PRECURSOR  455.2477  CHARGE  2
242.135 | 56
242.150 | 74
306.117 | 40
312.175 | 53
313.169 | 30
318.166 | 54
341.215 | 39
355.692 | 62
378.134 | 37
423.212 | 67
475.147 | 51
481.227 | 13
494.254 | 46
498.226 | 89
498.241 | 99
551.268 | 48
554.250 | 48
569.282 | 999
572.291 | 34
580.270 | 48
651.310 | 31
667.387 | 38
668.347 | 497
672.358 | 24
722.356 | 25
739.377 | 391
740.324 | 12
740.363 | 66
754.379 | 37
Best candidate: GLAVAGEHR [high, 99%]
Chemical formula: C38H64N14O12 | Mass error: -2.2 ppm | Intensity explained: 75% | Bond coverage: 5 of 8 | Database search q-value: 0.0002 | Organism: Caulobacter vibrioides | Measured neutral mass: 908.481 Da | Specificity: one end was not made by the enzyme
Fragment annotation:
m/z 312.18: y2
m/z 498.24: y4
m/z 569.28: y5
m/z 668.35: y6
m/z 739.38: y7
m/z 242.15: b3
m/z 341.22: b4
m/z 423.21: y3-18
m/z 551.27: y5-18
m/z 651.31: y6-17
m/z 722.36: y7-17

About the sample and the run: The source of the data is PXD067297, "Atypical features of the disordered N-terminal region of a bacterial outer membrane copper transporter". Species: Caulobacter vibrioides NA1000. Sample conditions: strain: NA1000; medium: PYE. Protease: trypsin. Data were collected on timsTOF Pro.